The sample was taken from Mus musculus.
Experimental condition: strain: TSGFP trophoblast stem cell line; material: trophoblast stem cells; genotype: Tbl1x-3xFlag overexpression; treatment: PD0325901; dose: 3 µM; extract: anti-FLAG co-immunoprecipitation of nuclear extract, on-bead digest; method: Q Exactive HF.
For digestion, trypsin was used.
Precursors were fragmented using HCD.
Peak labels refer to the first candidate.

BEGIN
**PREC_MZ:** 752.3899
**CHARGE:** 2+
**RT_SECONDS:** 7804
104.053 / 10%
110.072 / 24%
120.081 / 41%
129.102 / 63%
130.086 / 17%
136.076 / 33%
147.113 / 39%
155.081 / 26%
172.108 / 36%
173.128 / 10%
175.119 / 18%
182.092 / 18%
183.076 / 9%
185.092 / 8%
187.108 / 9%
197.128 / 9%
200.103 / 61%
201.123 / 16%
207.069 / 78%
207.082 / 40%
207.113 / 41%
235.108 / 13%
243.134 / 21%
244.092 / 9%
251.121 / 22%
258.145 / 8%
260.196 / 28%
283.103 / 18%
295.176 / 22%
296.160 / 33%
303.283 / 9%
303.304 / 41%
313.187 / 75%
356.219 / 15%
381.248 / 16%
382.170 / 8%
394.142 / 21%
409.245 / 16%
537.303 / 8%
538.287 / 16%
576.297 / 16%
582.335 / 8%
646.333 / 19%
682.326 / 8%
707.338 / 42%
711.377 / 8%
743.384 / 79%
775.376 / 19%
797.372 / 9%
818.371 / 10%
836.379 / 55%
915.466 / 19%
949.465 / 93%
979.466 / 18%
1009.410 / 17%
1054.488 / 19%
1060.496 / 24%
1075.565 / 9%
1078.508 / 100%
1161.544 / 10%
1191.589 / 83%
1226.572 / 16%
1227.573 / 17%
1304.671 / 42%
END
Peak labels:
y1 +K	147.11
y2 +L	260.20
y5 +NSD	576.30
y6 +M	707.34
y7 +E	836.38
y8 +L	949.47
y9 +E	1078.51
y10 +L	1191.59
y11 +L	1304.67
b2 +QA	200.10
b3 +L	313.19
y1-H2O	129.10
y1-NH3	130.09
y7-H2O	818.37
y9-H2O	1060.50
b2-H2O	182.09
b2-NH3	183.08
b3-H2O	295.18
b3-NH3	296.16
b4-NH3	409.25
b5-H2O	537.30
b5-NH3	538.29
b11-H2O	1226.57
a2	172.11
precursor-H2O++	743.38
int LE	243.13
int LLE	356.22
imm. M	104.05
b11-H2O isotope	1227.57
Sequence: QALLELEMNSDLK 99%
PTMs: none | Share of listed intensity explained: 61% | Backbone bonds with an ion: 9 of 12 | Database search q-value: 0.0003 | Protein: Small ribosomal subunit protein eS7 (Rps7, P62082) | Organism: Mus musculus | Measured neutral mass: 1502.765 Da